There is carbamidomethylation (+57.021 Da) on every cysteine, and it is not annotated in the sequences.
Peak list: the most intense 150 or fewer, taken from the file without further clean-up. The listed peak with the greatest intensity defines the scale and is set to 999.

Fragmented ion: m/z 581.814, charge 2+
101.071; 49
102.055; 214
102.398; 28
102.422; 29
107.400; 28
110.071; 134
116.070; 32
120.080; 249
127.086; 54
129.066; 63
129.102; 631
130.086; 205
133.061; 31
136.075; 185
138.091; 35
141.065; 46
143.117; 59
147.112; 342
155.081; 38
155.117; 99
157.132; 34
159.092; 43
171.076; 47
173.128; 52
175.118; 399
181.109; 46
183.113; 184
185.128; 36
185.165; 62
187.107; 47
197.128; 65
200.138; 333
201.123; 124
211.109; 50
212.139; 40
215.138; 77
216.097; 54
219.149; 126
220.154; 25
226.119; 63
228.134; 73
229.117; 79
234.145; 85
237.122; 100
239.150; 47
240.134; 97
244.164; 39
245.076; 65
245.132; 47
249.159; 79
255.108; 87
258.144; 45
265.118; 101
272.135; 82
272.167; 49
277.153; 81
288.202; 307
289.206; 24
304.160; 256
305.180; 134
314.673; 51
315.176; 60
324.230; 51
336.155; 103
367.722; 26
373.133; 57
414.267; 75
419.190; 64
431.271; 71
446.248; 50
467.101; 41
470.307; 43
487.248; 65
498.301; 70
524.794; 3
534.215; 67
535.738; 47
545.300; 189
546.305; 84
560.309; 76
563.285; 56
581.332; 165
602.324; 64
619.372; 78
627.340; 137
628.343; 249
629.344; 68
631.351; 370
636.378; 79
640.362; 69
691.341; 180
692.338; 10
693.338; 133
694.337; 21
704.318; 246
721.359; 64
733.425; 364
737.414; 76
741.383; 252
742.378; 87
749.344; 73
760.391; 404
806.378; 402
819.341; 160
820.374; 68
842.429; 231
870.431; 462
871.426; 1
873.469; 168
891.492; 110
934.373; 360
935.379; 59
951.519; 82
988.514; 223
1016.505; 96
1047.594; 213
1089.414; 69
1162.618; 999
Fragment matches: 147.112 is y1 +K; 414.267 is y4 +GPL; 640.362 is y6 +PE; 737.414 is y7 +P; 891.492 is y9 +PG; 446.248 is y9++; 1047.594 is y10 +R; 272.135 is b2 +DR; 749.344 is b7; 806.378 is b8 +G; 1016.505 is b10 +PL; 129.102 is y1-H2O; 130.086 is y1-NH3; 873.469 is y9-H2O; 255.108 is b2-NH3; 721.359 is a7; 988.514 is a10; 1162.618 is parent; 102.055 is imm E
Likeliest peptide: DRPGPPEGPLK
Assignment confidence: 85%
Competing matches: none of these (confidence 15%)
Theoretical neutral mass: 1161.6142 Da; Bond coverage: 7 of 10; Protein match: Titin (Ttn, A2ASS6); Taxon: Mus musculus

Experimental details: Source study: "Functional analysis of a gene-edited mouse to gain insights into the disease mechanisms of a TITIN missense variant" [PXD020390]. organism=Mus musculus. Sample conditions: material: heart. Enzyme used for proteolysis: trypsin. Tandem mass spectra were obtained on Q Exactive.